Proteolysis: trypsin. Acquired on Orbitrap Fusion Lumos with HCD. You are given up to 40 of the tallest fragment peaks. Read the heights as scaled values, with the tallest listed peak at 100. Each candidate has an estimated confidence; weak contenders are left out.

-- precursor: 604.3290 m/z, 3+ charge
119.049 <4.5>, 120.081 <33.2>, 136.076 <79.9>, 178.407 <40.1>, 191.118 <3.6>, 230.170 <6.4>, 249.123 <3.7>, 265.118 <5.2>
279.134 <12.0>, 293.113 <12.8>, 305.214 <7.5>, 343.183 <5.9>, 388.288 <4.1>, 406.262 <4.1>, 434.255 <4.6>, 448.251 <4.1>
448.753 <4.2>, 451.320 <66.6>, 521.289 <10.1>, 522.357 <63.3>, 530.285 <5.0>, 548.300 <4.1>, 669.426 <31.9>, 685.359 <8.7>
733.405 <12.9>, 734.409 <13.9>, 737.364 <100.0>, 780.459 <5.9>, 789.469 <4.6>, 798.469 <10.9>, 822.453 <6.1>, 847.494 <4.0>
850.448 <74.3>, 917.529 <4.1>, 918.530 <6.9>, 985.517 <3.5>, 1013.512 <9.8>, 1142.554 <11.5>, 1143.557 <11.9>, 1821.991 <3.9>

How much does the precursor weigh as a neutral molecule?
The neutral mass is 1809.965 Da, from (m/z − 1.00728) × 3.

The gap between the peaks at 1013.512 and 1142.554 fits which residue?
Measured gap 129.042 versus residue mass 129.043: a match to glutamate (E).

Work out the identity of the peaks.
  120.081 imm F
  136.076 imm Y
  265.118 internal-YE-CO
  293.113 internal-YE
  305.214 whole tag
  406.262 b1+
  451.320 y1+
  521.289 b2+
  522.357 y2+
  669.426 y3+
  737.364 b4+
  780.459 y4-H2O+
  798.469 y4+
  822.453 a5+
  850.448 b5+
  985.517 a6+
  1013.512 b6+
  1142.554 b7+
  1143.557 b7+ 13C

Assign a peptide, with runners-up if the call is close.
(tmtpro)-TDTDLYEFAK(tmtpro)
Match confidence: 0.99